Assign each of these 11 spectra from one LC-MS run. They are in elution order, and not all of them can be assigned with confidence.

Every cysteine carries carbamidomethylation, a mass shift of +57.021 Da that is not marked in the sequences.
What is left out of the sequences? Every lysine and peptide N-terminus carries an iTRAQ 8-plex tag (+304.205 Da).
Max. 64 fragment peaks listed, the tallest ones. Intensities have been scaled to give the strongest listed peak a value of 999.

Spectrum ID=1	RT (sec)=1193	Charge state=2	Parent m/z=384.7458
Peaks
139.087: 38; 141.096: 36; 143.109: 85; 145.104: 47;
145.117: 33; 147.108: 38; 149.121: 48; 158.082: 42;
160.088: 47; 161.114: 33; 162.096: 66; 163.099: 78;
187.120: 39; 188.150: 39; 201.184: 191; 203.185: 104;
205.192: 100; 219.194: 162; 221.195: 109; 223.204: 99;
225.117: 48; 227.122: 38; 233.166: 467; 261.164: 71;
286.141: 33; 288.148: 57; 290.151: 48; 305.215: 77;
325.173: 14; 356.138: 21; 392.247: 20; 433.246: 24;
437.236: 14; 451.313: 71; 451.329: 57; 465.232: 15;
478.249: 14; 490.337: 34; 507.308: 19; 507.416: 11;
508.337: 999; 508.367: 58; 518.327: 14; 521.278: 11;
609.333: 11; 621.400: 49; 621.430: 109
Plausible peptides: unknown

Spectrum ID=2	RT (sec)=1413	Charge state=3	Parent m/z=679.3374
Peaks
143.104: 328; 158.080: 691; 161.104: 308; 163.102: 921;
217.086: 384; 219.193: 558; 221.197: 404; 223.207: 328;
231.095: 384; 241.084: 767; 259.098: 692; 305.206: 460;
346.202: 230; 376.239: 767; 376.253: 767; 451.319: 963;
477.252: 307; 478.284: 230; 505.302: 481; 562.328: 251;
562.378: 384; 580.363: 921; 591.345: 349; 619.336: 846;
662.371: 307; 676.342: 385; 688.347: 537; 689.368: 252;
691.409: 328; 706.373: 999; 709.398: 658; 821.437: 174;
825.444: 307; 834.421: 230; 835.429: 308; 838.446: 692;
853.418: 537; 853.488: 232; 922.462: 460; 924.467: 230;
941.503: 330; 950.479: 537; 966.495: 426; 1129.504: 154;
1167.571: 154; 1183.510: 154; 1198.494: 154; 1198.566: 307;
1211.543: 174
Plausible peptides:
1. AENSFSEEEEEK [95%]
Peak annotations: {"346.202": "y3-H2O^2", "376.253": "b1", "451.319": "y1", "505.302": "b2", "580.363": "y2", "591.345": "a3", "619.336": "b3", "688.347": "b4-H2O", "706.373": "b4", "709.398": "y3", "835.429": "b5-H2O", "838.446": "y4", "922.462": "b6-H2O", "950.479": "y5-NH3", "1198.566": "b8"}

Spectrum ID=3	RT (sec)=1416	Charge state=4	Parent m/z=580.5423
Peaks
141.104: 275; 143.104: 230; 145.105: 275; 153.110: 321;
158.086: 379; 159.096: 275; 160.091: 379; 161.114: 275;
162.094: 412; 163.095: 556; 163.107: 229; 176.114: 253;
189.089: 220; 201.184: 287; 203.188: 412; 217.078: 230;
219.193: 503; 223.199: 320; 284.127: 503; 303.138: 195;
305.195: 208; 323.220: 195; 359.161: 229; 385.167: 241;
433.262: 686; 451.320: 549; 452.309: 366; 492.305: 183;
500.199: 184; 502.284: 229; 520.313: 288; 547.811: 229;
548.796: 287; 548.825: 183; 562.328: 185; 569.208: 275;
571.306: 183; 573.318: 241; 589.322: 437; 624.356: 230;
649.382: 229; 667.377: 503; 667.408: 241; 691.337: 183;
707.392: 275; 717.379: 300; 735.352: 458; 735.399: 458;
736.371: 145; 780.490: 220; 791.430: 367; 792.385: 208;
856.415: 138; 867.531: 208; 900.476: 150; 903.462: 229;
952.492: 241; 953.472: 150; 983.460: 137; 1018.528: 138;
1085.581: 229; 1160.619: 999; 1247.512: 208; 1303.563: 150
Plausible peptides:
1. QSSQPADTDSMSLSEK [85%]
Peak annotations: {"451.320": "y1", "492.305": "a2", "502.284": "b2-H2O", "520.313": "b2", "589.322": "b3-H2O", "649.382": "y3-H2O", "667.408": "y3", "717.379": "b4-H2O", "735.352": "y11-H2O^2", "735.399": "b4", "780.490": "y4", "867.531": "y5", "1018.528": "b7", "1085.581": "y7"}

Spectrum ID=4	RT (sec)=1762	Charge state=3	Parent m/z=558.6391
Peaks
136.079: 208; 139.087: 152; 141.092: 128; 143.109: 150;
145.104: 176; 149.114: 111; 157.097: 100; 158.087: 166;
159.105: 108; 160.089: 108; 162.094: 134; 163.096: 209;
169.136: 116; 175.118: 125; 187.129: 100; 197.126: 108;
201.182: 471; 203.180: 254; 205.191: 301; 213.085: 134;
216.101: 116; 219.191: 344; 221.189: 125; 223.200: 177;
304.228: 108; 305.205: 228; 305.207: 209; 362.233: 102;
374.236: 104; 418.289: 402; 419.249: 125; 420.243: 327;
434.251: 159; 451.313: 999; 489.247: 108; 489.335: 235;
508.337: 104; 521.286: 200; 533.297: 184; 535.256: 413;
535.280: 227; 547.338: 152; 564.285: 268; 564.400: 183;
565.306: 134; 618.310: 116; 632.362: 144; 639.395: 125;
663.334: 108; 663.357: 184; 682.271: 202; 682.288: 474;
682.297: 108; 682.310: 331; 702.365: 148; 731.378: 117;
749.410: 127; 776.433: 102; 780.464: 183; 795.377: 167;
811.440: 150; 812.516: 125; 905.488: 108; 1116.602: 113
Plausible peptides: no confident match

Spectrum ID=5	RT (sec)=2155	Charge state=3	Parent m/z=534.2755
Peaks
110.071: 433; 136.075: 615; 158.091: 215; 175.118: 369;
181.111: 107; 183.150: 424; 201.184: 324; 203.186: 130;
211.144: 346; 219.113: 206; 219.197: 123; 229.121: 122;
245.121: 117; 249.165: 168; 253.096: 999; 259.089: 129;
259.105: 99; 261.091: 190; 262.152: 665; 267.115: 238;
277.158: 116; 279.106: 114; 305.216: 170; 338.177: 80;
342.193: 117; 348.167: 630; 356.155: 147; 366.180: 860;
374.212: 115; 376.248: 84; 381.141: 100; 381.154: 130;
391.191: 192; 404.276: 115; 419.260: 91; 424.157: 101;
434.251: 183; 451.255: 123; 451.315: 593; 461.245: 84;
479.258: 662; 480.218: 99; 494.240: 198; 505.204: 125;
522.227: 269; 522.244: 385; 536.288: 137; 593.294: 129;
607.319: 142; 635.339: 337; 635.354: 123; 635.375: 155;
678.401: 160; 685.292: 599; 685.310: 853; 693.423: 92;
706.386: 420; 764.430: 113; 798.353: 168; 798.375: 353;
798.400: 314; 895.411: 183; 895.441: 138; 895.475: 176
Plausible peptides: unassigned

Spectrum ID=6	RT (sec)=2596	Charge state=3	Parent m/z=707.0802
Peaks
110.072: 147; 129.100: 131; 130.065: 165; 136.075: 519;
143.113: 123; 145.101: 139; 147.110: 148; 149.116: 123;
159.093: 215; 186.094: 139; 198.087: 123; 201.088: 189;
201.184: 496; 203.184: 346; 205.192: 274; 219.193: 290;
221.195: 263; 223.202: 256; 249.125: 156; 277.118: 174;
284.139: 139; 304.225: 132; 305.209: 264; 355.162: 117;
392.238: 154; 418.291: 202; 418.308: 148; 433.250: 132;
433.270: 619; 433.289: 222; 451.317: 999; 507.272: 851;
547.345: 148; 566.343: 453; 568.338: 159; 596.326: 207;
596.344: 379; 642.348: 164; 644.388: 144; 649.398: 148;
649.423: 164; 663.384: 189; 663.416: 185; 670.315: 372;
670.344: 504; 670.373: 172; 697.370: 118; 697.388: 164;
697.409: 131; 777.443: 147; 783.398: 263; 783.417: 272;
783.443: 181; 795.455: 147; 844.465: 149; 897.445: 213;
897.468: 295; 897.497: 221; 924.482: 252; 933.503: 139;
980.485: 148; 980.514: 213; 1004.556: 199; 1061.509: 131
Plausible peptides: not identified

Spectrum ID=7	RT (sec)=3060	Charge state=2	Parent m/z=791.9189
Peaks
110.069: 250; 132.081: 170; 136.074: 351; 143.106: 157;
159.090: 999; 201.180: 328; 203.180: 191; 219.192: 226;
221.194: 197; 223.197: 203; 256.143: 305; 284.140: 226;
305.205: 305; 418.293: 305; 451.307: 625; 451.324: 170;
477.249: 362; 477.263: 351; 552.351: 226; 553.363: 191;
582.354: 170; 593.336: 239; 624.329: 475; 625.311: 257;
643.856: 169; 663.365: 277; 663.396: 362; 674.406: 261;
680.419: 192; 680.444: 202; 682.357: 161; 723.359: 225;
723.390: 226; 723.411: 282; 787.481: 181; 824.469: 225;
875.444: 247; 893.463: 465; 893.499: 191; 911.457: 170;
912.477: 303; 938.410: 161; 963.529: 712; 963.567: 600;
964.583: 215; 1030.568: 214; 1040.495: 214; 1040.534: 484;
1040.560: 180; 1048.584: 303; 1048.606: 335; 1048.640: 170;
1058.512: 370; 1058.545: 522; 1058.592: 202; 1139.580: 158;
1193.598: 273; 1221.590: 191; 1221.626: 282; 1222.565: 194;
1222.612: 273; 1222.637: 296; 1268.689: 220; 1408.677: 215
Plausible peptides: no confident match

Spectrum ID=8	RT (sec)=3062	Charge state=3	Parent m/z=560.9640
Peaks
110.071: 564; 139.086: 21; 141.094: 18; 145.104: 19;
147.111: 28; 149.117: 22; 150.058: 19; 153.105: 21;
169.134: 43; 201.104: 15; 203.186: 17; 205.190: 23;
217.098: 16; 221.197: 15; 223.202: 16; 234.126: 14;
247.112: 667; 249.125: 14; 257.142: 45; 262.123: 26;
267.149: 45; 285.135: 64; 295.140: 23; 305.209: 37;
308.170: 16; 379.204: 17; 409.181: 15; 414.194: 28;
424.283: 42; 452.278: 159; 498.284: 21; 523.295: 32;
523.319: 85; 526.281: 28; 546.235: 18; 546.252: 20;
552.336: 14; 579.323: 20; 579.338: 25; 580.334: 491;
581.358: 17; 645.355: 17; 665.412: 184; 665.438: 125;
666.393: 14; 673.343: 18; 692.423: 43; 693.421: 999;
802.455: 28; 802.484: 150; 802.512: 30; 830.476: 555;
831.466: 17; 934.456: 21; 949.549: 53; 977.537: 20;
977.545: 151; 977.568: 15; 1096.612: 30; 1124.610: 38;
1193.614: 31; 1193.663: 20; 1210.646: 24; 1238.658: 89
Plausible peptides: unknown

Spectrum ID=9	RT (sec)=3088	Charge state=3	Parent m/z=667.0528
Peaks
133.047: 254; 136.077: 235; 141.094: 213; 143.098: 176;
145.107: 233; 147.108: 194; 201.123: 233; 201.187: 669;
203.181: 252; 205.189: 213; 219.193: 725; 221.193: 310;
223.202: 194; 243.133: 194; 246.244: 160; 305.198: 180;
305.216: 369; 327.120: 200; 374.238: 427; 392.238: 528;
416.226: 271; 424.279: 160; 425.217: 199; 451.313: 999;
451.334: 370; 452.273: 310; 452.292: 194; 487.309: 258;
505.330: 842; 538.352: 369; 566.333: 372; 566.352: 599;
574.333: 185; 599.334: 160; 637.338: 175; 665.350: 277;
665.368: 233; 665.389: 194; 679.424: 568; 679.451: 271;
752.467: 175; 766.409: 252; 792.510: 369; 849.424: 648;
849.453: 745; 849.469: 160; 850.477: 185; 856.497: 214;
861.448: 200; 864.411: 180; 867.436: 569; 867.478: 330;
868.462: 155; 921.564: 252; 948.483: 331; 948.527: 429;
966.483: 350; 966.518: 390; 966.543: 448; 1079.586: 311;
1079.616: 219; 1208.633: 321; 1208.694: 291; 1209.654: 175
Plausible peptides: no peptide assigned

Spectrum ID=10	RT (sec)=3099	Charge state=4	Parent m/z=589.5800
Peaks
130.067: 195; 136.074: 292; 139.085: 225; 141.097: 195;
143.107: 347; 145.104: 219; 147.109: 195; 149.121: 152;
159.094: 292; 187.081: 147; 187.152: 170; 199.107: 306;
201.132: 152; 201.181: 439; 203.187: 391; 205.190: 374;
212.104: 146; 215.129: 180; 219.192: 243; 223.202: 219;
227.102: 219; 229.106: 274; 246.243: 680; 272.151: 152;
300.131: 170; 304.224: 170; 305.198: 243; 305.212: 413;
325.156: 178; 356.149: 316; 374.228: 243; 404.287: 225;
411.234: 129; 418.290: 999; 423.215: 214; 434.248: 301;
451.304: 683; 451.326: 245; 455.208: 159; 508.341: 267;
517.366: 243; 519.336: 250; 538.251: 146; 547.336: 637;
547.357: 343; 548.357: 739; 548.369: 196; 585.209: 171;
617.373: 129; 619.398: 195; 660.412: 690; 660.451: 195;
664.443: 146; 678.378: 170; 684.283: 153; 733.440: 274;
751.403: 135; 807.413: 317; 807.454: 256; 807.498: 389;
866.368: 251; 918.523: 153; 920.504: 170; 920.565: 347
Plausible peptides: none found

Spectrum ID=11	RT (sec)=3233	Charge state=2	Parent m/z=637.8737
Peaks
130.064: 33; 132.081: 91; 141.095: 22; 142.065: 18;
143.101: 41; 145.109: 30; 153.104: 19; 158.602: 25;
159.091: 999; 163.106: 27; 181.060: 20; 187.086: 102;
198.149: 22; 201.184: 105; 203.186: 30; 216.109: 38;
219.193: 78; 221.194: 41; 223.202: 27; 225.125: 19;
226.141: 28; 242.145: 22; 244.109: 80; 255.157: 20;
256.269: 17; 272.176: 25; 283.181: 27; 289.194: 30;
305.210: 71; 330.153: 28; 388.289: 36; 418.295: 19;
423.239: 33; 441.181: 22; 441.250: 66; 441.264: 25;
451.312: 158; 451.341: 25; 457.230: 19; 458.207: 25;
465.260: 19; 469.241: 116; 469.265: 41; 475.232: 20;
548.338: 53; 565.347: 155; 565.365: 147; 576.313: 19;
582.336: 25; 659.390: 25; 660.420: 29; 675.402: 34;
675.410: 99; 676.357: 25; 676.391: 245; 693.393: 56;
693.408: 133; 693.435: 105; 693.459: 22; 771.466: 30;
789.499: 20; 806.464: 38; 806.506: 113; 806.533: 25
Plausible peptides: no peptide assigned

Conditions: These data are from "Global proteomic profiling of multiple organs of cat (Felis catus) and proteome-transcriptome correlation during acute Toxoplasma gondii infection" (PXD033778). Derived from Felis catus. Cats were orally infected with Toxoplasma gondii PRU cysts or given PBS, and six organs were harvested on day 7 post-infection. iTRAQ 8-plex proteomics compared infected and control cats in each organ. Sample details: time: 7 days post-infection. Digestion: trypsin. Instrument for these spectra: TripleTOF 5600.